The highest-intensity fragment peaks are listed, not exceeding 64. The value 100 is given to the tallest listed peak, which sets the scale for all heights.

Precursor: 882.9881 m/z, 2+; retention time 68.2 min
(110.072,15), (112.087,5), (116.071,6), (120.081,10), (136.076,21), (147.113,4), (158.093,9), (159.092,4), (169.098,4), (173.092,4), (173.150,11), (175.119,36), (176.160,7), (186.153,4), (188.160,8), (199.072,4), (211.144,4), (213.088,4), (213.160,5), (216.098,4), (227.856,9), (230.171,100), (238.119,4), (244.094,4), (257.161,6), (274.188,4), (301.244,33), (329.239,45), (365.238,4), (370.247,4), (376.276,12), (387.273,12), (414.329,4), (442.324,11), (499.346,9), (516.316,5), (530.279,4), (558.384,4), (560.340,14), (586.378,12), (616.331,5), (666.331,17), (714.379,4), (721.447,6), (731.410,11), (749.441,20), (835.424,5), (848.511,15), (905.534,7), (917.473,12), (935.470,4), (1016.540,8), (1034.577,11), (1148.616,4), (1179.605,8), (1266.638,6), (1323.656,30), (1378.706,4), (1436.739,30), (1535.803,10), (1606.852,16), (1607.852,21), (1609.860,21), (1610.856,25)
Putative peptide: [+229.1629]-VIGSYVGENTELVR
Estimated confidence: 0.99
Modified residues: a TMT 6/10/11-plex tag on the N-terminus
Molecular formula: C75[13C]4H130N19[15N]O25
Precursor mass error: -0.2 ppm
Matched intensity: 66%
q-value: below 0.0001
Residues the ladder does not order: none
Fragment ions:
  230.171 cleaved tag
  329.239 b1
  175.119 y1
  301.244 a1
  1436.739 y13
  1323.656 y12
  136.076 immonium Y
  749.441 b5
  848.511 b6
  387.273 y3
  586.378 b4
  917.473 y8
  1034.577 b8
  731.410 y6
  442.324 b2
  499.346 b3
  158.093 y1-NH3
  1016.540 y9
  1179.605 y10
  905.534 b7
  1266.638 y11
  721.447 a5
  257.161 y2-NH3
  516.316 y4
  213.160 int. LV
  112.087 immonium R-NH3
  1148.616 b9
  558.384 a4
  1378.706 b11
  274.188 y2
  414.329 a2
  714.379 y6-NH3
  370.247 y3-NH3
  216.098 int. NT
  244.094 int. EN

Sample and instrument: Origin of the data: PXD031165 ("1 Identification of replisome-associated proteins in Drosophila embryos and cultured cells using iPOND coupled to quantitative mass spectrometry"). The sample under study is from Drosophila melanogaster. Sample conditions: extract: iPOND streptavidin pull-down of EdU-labelled nascent chromatin; multiplexed conditions: EdU pulse and thymidine chase replicates. Proteins were cut into peptides with trypsin. Fragmentation: HCD.